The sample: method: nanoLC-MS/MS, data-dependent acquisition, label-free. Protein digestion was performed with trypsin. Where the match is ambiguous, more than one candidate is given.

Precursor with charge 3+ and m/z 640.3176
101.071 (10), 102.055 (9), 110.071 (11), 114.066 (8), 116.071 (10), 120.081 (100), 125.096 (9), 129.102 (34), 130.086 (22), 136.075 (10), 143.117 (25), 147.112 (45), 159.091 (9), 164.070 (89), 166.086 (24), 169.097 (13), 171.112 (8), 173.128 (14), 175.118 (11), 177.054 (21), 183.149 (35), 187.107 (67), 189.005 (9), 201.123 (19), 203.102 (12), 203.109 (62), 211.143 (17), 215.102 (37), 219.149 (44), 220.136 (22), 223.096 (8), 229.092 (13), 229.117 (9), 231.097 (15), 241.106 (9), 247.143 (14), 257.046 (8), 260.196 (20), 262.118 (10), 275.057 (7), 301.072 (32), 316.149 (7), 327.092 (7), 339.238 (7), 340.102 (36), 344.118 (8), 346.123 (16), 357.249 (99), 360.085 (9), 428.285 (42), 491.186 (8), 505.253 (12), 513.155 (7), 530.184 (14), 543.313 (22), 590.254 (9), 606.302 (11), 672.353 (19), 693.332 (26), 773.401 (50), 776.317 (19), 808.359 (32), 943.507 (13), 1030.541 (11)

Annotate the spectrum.
147.112 = y1 +K, 260.196 = y2 +L, 357.249 = y3 +P, 428.285 = y4 +A, 543.313 = y5 +D, 672.353 = y6 +E, 773.401 = y7 +T, 943.507 = y9 +GI, 1030.541 = y10 +S, 247.143 = b2 +VF, 590.254 = b5 +NND, 776.317 = b7 +AD, 129.102 = y1-H2O, 130.086 = y1-NH3, 339.238 = y3-H2O, 219.149 = a2, 316.149 = internal DLS, 344.118 = internal NND, 346.123 = internal TED, 491.186 = internal FNND, 102.055 = imm. E, 120.081 = imm. F

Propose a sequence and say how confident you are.
1) VFNNDADLSGITEDAPLK: firm